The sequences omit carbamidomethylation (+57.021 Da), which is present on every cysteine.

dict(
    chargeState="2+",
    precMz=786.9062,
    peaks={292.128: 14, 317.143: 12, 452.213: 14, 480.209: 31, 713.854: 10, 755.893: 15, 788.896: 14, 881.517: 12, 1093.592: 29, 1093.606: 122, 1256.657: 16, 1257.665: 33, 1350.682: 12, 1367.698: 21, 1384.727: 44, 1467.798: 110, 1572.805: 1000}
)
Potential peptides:
1. STQYPDVNHAK(hib)VK [0.40]
2. something else [0.60]
Assignments: 317.143 b3, 452.213 a4, 480.209 b4, 713.854 b12++, 881.517 y7, 1093.606 y9, 1256.657 y10, 1367.698 y11-NH3, 1384.727 y11, 1572.805 p

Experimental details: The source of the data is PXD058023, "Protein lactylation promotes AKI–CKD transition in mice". The sample is from Mus musculus. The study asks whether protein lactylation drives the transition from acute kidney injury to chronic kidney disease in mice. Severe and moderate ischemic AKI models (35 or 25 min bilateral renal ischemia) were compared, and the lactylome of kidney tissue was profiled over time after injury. Recorded for this sample: material: kidney. Peptides were produced with trypsin as the protease. Spectrometer: timsTOF Pro. These are deconvoluted peaks, so an ion of higher charge, the precursor included, can appear at its 1+ m/z.